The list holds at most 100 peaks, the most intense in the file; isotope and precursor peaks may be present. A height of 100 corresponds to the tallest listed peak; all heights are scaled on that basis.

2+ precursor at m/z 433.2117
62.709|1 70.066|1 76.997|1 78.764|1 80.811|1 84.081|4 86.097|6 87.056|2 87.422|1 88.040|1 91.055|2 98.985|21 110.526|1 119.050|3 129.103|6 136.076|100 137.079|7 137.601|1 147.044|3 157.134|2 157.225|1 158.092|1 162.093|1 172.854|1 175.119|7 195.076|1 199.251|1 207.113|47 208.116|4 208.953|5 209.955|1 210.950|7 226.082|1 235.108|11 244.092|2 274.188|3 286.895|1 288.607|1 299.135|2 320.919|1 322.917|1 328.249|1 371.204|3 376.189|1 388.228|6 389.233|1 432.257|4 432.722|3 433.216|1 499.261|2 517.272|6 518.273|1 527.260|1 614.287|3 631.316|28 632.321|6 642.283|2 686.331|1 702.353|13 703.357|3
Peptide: YANENVR
P(correct): 99%
Modified residues: none
Molecular formula: C36H56N12O13
Bonds covered: 6 of 6
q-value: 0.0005
Observed mass: 864.409 Da
Order not fixed by the main ion series: none
Peak labels:
87.06,imm(N)
136.08,imm(Y)
137.08,imm(Y) iso1
158.09,y1-NH3
175.12,y1
207.11,a2
208.12,a2 iso1
226.08,NE-H2O internal
235.11,b2
244.09,NE internal
274.19,y2
371.20,y3-NH3
388.23,y3
389.23,y3 iso1
499.26,y4-H2O
517.27,y4
518.27,y4 iso1
614.29,y5-NH3
631.32,y5
632.32,y5 iso1
702.35,y6
703.36,y6 iso1

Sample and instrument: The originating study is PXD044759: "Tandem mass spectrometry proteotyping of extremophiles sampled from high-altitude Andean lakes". Sample details: organism: unclassified Chromatiaceae bacterium; strain: isolate SS13; material: cells. Protein digestion was performed with trypsin. The mass spectrometer used for acquisition was Q Exactive HF.